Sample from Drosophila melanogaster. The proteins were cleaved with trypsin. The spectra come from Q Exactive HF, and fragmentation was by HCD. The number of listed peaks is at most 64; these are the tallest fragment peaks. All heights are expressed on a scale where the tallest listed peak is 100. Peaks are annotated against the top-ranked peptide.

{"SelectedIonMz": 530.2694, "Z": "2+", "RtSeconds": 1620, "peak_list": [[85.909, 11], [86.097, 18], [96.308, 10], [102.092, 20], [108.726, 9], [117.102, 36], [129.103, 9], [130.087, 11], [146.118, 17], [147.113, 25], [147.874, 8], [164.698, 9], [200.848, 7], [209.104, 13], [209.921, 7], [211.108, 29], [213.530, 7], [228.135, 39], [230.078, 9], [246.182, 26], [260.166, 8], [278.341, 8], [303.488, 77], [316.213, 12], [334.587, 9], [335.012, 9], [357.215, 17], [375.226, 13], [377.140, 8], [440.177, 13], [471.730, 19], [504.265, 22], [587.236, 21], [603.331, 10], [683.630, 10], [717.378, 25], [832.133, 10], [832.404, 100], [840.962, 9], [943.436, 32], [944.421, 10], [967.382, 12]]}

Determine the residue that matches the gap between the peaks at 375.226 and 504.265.
Measured gap 129.039 versus residue mass 129.043: a match to glutamate (E).

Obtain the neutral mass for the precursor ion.
Mass (neutral) 1058.524 Da, computed as (m/z − 1.00728) × 2.

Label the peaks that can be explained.
832.404 -> y7; 228.135 -> b2; 943.436 -> y8-NH3; 211.108 -> b2-NH3; 246.182 -> y2; 717.378 -> y6; 147.113 -> y1; 504.265 -> y4; 471.730 -> y8-H2O^2+; 357.215 -> y3-H2O; 440.177 -> b4-NH3; 375.226 -> y3; 130.087 -> y1-NH3; 603.331 -> y5; 230.078 -> int DN; 129.103 -> y1-H2O

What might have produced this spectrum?
VQDNVEEVK (99%)

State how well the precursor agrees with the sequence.
The error is -0.1 ppm, given a calculated m/z of 530.2695.

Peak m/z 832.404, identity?
m/z: 832.404 | Ion: y7 | Description: the last 7 residues (DNVEEVK), charge 1+

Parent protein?
Syntaxin-1A (Syx1A, Q24547), residues 50 to 58.

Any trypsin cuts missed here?
No.